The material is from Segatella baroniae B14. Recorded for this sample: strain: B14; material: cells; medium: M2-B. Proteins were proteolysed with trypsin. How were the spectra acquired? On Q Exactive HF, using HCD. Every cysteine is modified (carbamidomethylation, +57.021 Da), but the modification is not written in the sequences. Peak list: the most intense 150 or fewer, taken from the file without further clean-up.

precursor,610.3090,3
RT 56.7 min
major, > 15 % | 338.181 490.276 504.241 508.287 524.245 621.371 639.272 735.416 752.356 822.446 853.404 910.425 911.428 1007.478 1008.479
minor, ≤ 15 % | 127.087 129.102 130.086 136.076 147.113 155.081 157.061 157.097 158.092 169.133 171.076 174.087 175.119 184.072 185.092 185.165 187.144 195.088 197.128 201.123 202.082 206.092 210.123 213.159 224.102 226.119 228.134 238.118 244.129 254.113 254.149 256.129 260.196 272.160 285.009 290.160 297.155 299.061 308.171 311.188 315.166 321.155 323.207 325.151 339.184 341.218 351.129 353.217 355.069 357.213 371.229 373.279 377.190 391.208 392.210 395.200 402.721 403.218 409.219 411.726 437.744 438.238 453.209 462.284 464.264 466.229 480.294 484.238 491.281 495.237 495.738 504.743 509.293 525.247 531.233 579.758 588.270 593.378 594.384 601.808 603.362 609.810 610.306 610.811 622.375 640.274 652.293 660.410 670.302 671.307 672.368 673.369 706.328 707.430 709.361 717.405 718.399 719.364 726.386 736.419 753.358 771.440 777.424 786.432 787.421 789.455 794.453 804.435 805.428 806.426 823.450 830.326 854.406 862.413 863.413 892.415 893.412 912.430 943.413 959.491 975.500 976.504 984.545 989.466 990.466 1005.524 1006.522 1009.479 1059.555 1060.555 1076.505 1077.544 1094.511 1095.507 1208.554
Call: HGITVLNSPGTIDADYR (very strong)
Formula: C79H125N23O27 | Theoretical neutral mass: 1827.9115 Da | Intensity explained: 81% | Cleavages seen: 15 of 16 | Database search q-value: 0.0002 | Measured neutral mass: 1827.905 Da | Order taken from the database: H1-G2
Assignments:
m/z 127.09: int PG-CO
m/z 136.08: Y immonium
m/z 155.08: int PG
m/z 157.10: int SP-CO
m/z 158.09: y1-NH3
m/z 174.09: int NS-CO
m/z 175.12: y1
m/z 184.07: int NS-H2O
m/z 185.09: int SP
m/z 185.17: int VL-CO
m/z 195.09: b2
m/z 201.12: int TV
m/z 202.08: int NS
m/z 213.16: int VL
m/z 228.13: int LN
m/z 238.12: int PGT-H2O
m/z 254.11: y4-NH3 2+
m/z 254.15: int GIT-H2O
m/z 256.13: int PGT
m/z 272.16: int GIT
m/z 290.16: b3-H2O
m/z 297.16: int LNS-H2O
m/z 308.17: b3
m/z 311.19: b6 2+
m/z 315.17: int LNS
m/z 321.16: y2-NH3
m/z 338.18: y2
m/z 339.18: y2 13C
m/z 371.23: int GITV
m/z 391.21: b4-H2O
m/z 392.21: b4-H2O 13C
m/z 402.72: b8-H2O 2+
m/z 403.22: b8-NH3 2+
m/z 409.22: b4
m/z 411.73: b8 2+
m/z 453.21: y3
m/z 480.29: a5
m/z 484.24: int PGTID
m/z 490.28: b5-H2O
m/z 491.28: b5-H2O 13C
m/z 495.24: y9-H2O 2+
m/z 495.74: y9-H2O 2+ 13C
m/z 504.24: y9 2+
m/z 504.74: y9 2+ 13C
m/z 508.29: b5
m/z 509.29: b5 13C
m/z 524.25: y4
m/z 525.25: y4 13C
m/z 593.38: a6
m/z 594.38: a6 13C
m/z 603.36: b6-H2O
m/z 610.31: parent 3+
m/z 621.37: b6
m/z 622.38: b6 13C
m/z 639.27: y5
m/z 640.27: y5 13C
m/z 717.41: b7-H2O
m/z 735.42: b7
m/z 736.42: b7 13C
m/z 752.36: y6
m/z 753.36: y6 13C
m/z 794.45: a8
m/z 804.44: b8-H2O
m/z 822.45: b8
m/z 823.45: b8 13C
m/z 853.40: y7
m/z 854.41: y7 13C
m/z 892.42: y8-H2O
m/z 893.41: y8-H2O 13C
m/z 910.43: y8
m/z 911.43: y8 13C
m/z 912.43: y8 13C2
m/z 959.49: b10-NH3
m/z 989.47: y9-H2O
m/z 990.47: y9-H2O 13C
m/z 1007.48: y9
m/z 1008.48: y9 13C
m/z 1009.48: y9 13C2
m/z 1059.56: b11-H2O
m/z 1060.56: b11-H2O 13C
m/z 1076.51: y10-H2O
m/z 1094.51: y10
m/z 1095.51: y10 13C
m/z 1208.55: y11